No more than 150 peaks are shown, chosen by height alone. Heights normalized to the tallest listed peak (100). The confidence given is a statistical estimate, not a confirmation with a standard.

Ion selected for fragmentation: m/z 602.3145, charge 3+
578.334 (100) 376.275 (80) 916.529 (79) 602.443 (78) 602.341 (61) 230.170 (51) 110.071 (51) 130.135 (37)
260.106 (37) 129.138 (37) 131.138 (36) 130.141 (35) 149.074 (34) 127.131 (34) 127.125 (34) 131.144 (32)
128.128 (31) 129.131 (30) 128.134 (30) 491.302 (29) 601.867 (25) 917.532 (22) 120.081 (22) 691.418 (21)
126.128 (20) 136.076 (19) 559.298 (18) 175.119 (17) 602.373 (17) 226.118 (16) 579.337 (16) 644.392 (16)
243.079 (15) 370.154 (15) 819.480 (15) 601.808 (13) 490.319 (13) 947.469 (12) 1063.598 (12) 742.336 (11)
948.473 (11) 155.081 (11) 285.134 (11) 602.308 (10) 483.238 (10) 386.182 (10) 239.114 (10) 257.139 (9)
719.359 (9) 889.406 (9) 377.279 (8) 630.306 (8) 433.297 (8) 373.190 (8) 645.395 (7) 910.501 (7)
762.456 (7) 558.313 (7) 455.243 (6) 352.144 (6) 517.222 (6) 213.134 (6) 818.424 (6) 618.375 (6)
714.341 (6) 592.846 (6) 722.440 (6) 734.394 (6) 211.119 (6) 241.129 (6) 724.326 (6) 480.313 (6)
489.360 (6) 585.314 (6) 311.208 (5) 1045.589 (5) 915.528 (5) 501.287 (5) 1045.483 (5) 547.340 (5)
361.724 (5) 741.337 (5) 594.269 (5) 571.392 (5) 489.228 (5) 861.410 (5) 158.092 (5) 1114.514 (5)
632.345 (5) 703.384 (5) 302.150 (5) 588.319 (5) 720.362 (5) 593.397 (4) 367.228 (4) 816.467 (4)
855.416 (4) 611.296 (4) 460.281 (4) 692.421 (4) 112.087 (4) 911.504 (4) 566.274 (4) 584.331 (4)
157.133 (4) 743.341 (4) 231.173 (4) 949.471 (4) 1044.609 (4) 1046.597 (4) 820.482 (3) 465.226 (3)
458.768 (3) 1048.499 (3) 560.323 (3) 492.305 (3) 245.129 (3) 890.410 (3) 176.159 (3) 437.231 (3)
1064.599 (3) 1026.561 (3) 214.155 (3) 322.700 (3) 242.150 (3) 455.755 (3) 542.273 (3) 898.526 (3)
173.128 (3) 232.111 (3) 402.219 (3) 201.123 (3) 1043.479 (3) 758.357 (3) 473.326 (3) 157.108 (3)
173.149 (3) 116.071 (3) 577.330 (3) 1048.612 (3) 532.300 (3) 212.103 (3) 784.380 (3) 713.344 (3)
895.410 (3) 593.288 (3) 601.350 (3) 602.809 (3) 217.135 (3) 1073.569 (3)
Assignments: 578.334 y3, 376.275 y1, 916.529 y7, 230.170 whole tag, 110.071 H immonium, 130.135 tag reporter, 260.106 b2, 129.138 tag reporter, 131.138 tag reporter, 130.141 tag reporter, 127.131 tag reporter, 127.125 tag reporter, 131.144 tag reporter, 128.128 tag reporter, 129.131 tag reporter, 128.134 tag reporter, 491.302 y2, 917.532 y7 13C, 120.081 F immonium, 691.418 y4, 126.128 tag reporter, 226.118 PGA internal, 579.337 y3 13C, 243.079 b2-NH3, 370.154 MTH internal, 819.480 y6, 1063.598 y8, 742.336 b6, 155.081 PG internal, 285.134 HF internal, 483.238 IMTH internal, 386.182 THF internal, 239.114 TH internal, 257.139 HF-CO internal, 889.406 b7, 377.279 y1 13C, 373.190 b3, 762.456 y5, 352.144 MTH-H2O internal, 517.222 MTHF internal, 714.341 a6, 211.119 TH-CO internal, 724.326 b6-H2O, 1045.589 y8-H2O, 861.410 a7, 1114.514 b10, 302.150 FPG internal, 692.421 y4 13C, 743.341 b6 13C, 231.173 whole tag 13C, 1046.597 y8-H2O 13C, 820.482 y6 13C, 458.768 y7++, 560.323 y3-H2O, 492.305 y2 13C, 245.129 FP internal, 890.410 b7 13C, 1064.599 y8 13C, 214.155 QI-CO internal, 242.150 QI internal, 898.526 y7-H2O, 173.128 IS-CO internal, 232.111 a2, 201.123 IS internal, 1043.479 b9, 532.300 y8++, 217.135 FP-CO internal
Rank 1: MQIMTHFPGAISDK(+229.16)
Estimated confidence: 99%
Also possible: none found
Modified residues: a TMT 6/10/11-plex tag on K14
Monoisotopic mass: 1803.9215 Da
Explained intensity: 64%
Bond coverage: 10 of 13
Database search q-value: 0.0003
From protein: D-beta-hydroxybutyrate dehydrogenase, mitochondrial (Bdh1, Q80XN0)
Position in protein: 326-339
Organism: Mus musculus
Neutral mass: 1803.922 Da
Residues the ladder does not order: M1-Q2, M4-H6

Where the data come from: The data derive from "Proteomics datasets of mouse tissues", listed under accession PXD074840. The sample comes from Mus musculus. Sample details: strain: C57BL/6N; sex: male and female mixed in TMT set. The enzyme used for digestion was trypsin. Recorded with HCD fragmentation (instrument: Orbitrap Exploris 240).